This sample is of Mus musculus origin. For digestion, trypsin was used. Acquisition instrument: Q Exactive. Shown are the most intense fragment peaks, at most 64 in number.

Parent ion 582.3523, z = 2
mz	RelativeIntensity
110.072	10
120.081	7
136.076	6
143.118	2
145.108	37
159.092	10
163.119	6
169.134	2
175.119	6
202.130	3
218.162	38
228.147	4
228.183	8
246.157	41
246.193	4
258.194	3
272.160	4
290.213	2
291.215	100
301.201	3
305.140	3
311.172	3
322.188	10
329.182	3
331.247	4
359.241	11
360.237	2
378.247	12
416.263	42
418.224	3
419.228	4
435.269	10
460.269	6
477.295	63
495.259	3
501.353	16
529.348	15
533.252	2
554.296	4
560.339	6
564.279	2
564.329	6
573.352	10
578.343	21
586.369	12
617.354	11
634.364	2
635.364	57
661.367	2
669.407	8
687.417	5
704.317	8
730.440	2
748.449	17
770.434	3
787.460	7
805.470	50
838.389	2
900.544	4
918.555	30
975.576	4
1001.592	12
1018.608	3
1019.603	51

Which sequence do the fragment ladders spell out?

Neutral mass 1162.690 Da (precursor m/z 582.3523, 2+).

y fragments, read from the C-terminus, starting with one water and one proton (19.018):
y1 291.215: +272.197 = K(+144.10)
y2 477.295: +186.080 = W
y3 578.343: +101.048 = T
y4 635.364: +57.021 = G
y5 748.449: +113.085 = L/I
y6 805.470: +57.021 = G
y7 918.555: +113.085 = L/I
From the last y ion to the intact peptide (MH+): 245.14 = T with the terminal +144.10

b ions: N-terminus first, starting mass one proton (1.007):
b1 246.157: +245.150 = T with the terminal +144.10
b2 359.241: +113.084 = L/I
b3 416.263: +57.022 = G
b4 529.348: +113.085 = L/I
b5 586.369: +57.021 = G
b6 687.417: +101.048 = T
The gap from the last b ion to the whole peptide (MH+, less water) is 458.27, which corresponds to a gap that may be K(+144.10) + W (this step gives no order)

The match is (itraq4)-TLGLGTWK(itraq4) (calculated mass 1162.695 Da). The mass differences alone cannot distinguish L from I.

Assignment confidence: high
Fragment ions: 291.215 -> y1+; 477.295 -> y2+; 635.364 -> y4+; 805.470 -> y6+; 416.263 -> b3+; 246.157 -> b1+; 218.162 -> a1+; 145.108 -> tag ion; 918.555 -> y7+; 578.343 -> y3+; 748.449 -> y5+; 501.353 -> a4+; 529.348 -> b4+; 586.369 -> b5+; 617.354 -> y4-H2O+; 359.241 -> b2+; 573.352 -> parent-H2O++; 159.092 -> Imm-W; 669.407 -> b6-H2O+; 787.460 -> y6-H2O+; 460.269 -> y2-NH3+; 687.417 -> b6+; 900.544 -> y7-H2O+; 331.247 -> a2+; 272.160 -> LGT internal; 329.182 -> GLGT internal; 730.440 -> y5-H2O+